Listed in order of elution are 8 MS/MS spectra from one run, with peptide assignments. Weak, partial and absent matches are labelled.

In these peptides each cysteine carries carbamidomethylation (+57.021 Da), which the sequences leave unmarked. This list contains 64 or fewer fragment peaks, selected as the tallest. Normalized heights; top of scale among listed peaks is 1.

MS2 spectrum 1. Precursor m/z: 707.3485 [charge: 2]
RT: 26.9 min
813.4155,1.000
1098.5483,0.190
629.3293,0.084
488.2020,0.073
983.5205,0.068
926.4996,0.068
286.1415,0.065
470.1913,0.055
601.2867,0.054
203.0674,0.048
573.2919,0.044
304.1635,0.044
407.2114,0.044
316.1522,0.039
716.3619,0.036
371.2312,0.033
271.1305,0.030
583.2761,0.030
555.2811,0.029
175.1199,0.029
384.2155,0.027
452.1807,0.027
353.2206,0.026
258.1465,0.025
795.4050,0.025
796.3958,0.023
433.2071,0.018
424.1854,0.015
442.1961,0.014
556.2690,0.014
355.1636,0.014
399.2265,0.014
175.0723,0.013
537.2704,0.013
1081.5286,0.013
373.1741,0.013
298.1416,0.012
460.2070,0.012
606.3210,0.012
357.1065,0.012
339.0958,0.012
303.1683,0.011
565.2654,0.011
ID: no confident match
Seems to contain ions of: SDLNGLPSPVEER (2+), giving 175.12 [y1] | 203.07 [b2] | 304.16 [y2] | 316.15 [b3] | 433.21 [y3] | 629.33 [y5] | 716.36 [y6] | 813.42 [y7] | 926.50 [y8] | 983.52 [y9]

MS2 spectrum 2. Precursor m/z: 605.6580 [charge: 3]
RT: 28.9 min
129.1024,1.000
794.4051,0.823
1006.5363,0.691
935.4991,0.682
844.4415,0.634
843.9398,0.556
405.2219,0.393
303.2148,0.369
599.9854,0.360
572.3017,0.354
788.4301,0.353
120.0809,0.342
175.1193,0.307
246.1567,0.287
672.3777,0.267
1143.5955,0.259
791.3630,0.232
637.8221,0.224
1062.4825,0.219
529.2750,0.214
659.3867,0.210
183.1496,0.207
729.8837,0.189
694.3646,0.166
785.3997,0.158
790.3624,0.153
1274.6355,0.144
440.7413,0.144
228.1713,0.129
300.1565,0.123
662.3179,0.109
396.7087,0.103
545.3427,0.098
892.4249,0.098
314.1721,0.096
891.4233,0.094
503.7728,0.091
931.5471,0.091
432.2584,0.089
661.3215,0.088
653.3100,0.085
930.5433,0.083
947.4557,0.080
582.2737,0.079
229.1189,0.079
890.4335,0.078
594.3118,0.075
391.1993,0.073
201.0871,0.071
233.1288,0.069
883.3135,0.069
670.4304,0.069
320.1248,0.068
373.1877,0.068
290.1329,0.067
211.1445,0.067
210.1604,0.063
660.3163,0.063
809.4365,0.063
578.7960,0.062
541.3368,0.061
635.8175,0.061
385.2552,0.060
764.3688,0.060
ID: KVEAIMHAFENLEKR
Estimated confidence: confident, 99%
Other possibilities: none
Elemental formula: C80H131N23O23S; Error: +0.7 ppm; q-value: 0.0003
What each peak is: 120.08 [imm F] | 175.12 [y1] | 201.09 [int. EA] | 210.16 [b2-H2O] | 211.14 [b2-NH3] | 228.17 [b2] | 229.12 [int. VE] | 300.16 [int. VEA] | 303.21 [y2] | 314.17 [int. EAI] | 396.71 [b7-NH3²⁺] | 405.22 [b7²⁺] | 432.26 [y3] | 440.74 [b8²⁺] | 503.77 [y8²⁺] | 541.34 [b5] | 545.34 [y4] | 572.30 [y9²⁺] | 578.80 [b10²⁺] | 599.99 [precursor-NH3³⁺] | 635.82 [b11²⁺] | 637.82 [y10²⁺] | 659.39 [y5] | 672.38 [b6] | 694.36 [y11²⁺] | 729.88 [y12²⁺] | 785.40 [y13-H2O²⁺] | 788.43 [y6] | 794.41 [y13²⁺] | 809.44 [b7] | 843.94 [y14²⁺] | 844.44 [y14²⁺ M+1] | 935.50 [y7] | 1006.54 [y8] | 1143.60 [y9] | 1274.64 [y10]

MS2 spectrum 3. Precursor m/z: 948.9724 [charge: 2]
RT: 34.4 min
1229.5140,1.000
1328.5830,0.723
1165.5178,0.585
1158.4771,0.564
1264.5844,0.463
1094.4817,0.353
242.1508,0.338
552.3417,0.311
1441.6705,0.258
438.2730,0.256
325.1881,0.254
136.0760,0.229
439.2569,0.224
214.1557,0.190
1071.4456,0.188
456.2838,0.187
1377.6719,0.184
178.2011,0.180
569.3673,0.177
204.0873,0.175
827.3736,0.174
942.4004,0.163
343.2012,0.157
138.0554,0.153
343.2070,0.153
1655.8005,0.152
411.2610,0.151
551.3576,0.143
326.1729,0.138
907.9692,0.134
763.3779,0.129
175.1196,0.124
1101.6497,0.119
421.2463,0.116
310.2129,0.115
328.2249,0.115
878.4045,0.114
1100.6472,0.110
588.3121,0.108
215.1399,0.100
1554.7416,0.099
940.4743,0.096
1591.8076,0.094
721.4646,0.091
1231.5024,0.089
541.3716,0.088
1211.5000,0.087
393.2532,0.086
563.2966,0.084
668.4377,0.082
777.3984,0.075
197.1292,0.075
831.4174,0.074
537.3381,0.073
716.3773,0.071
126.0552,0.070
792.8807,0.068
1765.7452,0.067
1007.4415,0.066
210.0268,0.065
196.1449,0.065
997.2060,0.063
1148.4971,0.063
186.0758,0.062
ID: QLTLLVASEDSSYM(+15.99)PAR
Estimated confidence: confident, 99%
Other possibilities: none
Elemental formula: C81H133N21O29S; Error: +0.2 ppm; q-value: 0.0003
What each peak is: 136.08 [imm Y] | 175.12 [y1] | 197.13 [int. LT-H2O] | 214.16 [a2] | 215.14 [int. LT] | 242.15 [b2] | 310.21 [int. LTL-H2O] | 325.19 [b3-H2O] | 326.17 [b3-NH3] | 328.22 [int. LTL] | 343.20 [b3] | 343.21 [y3] | 438.27 [b4-H2O] | 439.26 [b4-NH3] | 456.28 [b4] | 541.37 [a5] | 551.36 [b5-H2O] | 552.34 [b5-NH3] | 569.37 [b5] | 668.44 [b6] | 721.46 [b7-H2O] | 763.38 [y7-CH4SO] | 827.37 [y7] | 878.40 [y8-CH4SO] | 942.40 [y8] | 1007.44 [y9-CH4SO] | 1071.45 [y9] | 1094.48 [y10-CH4SO] | 1158.48 [y10] | 1165.52 [y11-CH4SO] | 1211.50 [y11-H2O] | 1229.51 [y11] | 1264.58 [y12-CH4SO] | 1328.58 [y12] | 1377.67 [y13-CH4SO] | 1441.67 [y13] | 1554.74 [b14] | 1591.81 [y15-CH4SO] | 1655.80 [y15]

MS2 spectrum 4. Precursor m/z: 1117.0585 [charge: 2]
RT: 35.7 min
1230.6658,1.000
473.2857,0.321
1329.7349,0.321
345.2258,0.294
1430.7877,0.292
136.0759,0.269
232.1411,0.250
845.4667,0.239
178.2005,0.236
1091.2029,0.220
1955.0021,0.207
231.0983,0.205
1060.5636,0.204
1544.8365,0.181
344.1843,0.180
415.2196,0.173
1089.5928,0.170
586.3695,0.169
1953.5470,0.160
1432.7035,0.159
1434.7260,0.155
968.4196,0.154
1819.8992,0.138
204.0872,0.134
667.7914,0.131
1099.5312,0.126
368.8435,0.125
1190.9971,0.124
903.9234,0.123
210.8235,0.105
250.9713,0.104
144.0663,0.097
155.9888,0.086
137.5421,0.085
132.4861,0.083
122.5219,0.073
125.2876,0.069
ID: TELACNNTVIGSQMQLQLGR
Estimated confidence: confident, 99%
Other possibilities: none
Elemental formula: C91H157N29O32S2; Error: +1.5 ppm; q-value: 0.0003
What each peak is: 231.10 [b2] | 232.14 [y2] | 344.18 [b3] | 345.23 [y3] | 415.22 [b4] | 473.29 [y4] | 586.37 [y5] | 845.47 [y7] | 1060.56 [y9] | 1230.67 [y11] | 1329.73 [y12] | 1430.79 [y13] | 1544.84 [y14]

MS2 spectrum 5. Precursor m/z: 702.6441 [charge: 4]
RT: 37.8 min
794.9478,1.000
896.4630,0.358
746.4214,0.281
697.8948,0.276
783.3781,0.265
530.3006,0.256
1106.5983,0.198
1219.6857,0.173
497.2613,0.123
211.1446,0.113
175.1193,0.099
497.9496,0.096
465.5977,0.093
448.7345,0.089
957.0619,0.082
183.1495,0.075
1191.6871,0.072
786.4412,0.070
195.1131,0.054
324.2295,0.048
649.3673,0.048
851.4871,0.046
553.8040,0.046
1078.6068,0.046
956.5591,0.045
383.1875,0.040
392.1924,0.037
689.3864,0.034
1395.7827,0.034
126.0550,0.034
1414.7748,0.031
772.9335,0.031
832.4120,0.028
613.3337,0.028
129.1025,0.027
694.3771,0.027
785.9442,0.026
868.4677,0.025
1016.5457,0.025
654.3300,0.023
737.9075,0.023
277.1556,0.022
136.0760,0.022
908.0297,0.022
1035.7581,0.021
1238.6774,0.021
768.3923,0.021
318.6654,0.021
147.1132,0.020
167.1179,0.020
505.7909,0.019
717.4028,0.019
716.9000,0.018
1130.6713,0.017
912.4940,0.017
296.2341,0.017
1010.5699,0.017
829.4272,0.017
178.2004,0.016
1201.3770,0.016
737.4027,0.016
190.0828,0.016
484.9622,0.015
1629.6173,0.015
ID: RNPNATELPLLPPPPSLPTIGAETRR
Estimated confidence: fairly confident, 90%
Other possibilities: none
Elemental formula: C124H207N37O37; Error: +0.7 ppm; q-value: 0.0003
What each peak is: 167.12 [int. PP-CO] | 175.12 [y1] | 183.15 [int. LP-CO] | 195.11 [int. PP] | 211.14 [int. LP] | 318.67 [b6-H2O²⁺] | 324.23 [int. LPL] | 383.19 [b7-H2O²⁺] | 392.19 [b7²⁺] | 448.73 [b8²⁺] | 465.60 [y13³⁺] | 497.26 [b9²⁺] | 497.95 [y14³⁺] | 530.30 [y15³⁺] | 553.80 [b10²⁺] | 649.37 [y12²⁺] | 654.33 [b6] | 689.39 [y13-NH3²⁺] | 697.89 [y13²⁺] | 737.91 [y14-NH3²⁺] | 746.42 [y14²⁺] | 783.38 [b7] | 785.94 [y15-H2O²⁺] | 786.44 [y15-NH3²⁺] | 794.95 [y15²⁺] | 851.49 [y16²⁺] | 868.47 [a8] | 896.46 [b8] | 908.03 [y17²⁺] | 956.56 [y18²⁺] | 957.06 [y18²⁺ M+1] | 1078.61 [a10] | 1106.60 [b10] | 1191.69 [a11] | 1219.69 [b11] | 1395.78 [b13-H2O]

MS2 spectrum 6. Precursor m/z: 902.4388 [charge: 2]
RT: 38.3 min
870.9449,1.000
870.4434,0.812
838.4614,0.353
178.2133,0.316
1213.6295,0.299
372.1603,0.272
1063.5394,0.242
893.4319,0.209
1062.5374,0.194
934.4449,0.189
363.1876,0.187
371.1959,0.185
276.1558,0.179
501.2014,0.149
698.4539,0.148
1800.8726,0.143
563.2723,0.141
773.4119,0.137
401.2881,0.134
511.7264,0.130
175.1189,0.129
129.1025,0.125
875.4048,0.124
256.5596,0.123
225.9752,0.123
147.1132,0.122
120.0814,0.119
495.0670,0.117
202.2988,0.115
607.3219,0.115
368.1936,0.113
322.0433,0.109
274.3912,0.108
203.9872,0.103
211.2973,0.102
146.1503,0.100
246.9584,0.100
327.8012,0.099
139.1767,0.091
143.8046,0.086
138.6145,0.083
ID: (-17.03)-QM(+15.99)LEQLKEEIEASEK
Estimated confidence: confident, 99%
Other possibilities: none
Elemental formula: C76H126N18O30S; Error: +1.2 ppm; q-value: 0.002
What each peak is: 129.10 [y1-H2O] | 147.11 [y1] | 276.16 [y2] | 363.19 [y3] | 371.20 [int. LEQ] | 372.16 [b3] | 501.20 [b4] | 563.27 [y5] | 773.41 [y13²⁺] | 870.44 [b7] | 893.43 [precursor-H2O²⁺] | 934.44 [y8] | 1062.54 [y9] | 1063.54 [y9 M+1]

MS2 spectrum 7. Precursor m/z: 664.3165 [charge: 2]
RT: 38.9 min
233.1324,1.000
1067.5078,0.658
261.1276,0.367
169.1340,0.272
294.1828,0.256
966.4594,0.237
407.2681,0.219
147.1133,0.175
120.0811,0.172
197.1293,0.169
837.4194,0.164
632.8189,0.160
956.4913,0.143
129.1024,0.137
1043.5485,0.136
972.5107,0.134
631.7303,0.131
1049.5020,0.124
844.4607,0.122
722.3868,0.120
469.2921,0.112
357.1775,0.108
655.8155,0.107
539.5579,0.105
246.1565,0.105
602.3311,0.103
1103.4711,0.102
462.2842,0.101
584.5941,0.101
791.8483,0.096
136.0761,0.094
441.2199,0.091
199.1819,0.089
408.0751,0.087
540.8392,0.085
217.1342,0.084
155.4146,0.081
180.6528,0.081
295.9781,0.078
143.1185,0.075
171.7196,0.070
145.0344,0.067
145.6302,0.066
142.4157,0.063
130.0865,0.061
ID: M(+15.99)LTEDWELFK
Estimated confidence: confident, 99%
Other possibilities: none
Elemental formula: C61H90N12O19S; Error: +1.4 ppm; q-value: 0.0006
What each peak is: 120.08 [imm F] | 129.10 [y1-H2O] | 130.09 [y1-NH3] | 147.11 [y1] | 197.13 [b2-CH4SO] | 233.13 [a2] | 261.13 [b2] | 294.18 [y2] | 407.27 [y3] | 722.39 [y5] | 837.42 [y6] | 966.46 [y7] | 1049.50 [y8-H2O] | 1067.51 [y8]

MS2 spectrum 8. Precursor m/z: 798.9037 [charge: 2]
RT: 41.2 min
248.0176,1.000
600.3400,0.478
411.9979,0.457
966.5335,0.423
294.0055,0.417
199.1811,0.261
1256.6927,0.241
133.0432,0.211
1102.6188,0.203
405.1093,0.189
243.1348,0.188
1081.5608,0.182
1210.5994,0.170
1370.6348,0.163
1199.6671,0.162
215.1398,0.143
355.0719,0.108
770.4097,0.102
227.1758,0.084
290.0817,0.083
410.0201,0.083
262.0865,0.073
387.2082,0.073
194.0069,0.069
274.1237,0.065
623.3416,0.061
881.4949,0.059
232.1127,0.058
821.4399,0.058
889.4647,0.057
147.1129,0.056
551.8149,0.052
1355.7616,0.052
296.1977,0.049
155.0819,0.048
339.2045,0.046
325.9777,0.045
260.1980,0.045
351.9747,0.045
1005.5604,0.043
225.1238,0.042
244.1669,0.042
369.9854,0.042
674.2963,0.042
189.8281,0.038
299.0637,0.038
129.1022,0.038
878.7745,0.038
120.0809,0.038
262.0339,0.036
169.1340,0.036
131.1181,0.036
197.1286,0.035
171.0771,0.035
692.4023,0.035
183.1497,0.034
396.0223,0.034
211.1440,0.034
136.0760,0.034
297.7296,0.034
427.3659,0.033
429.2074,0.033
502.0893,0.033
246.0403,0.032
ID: LLCEDPVFAEYIK
Estimated confidence: confident, 99%
Other possibilities: none
Elemental formula: C74H113N15O22S; Error: +1.4 ppm; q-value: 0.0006
What each peak is: 120.08 [imm F] | 129.10 [y1-H2O] | 133.04 [imm C(cam)] | 136.08 [imm Y] | 147.11 [y1] | 199.18 [a2] | 227.18 [b2] | 260.20 [y2] | 387.21 [b3] | 405.11 [int. CED] | 623.34 [y5] | 770.41 [y6] | 966.53 [y8] | 1081.56 [y9] | 1210.60 [y10] | 1370.63 [y11]

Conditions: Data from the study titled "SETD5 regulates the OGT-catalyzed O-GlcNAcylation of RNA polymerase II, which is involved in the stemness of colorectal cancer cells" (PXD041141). The sample under study is from Homo sapiens. The study asks how SETD5 drives stemness of colorectal cancer cells and whether it mediates OGT-catalyzed O-GlcNAcylation of RNA polymerase II. For mass spectrometry, Flag-tagged SETD5 was expressed in HEK293T cells together with OGT under OGA inhibitor (Thiamet-G) treatment, immunoprecipitated, and gel-digested to map its O-GlcNAcylation sites. The sample: strain: HEK293T; material: cells, anti-FLAG immunoprecipitate (SETD5 gel band); genotype: Flag-SETD5 and OGT overexpression; treatment: Thiamet-G (OGA inhibitor); extract: anti-FLAG immunoprecipitation, in-gel tryptic digest. Digestion of the proteins employed trypsin. The spectra come from Orbitrap Fusion Lumos, and fragmentation was by HCD.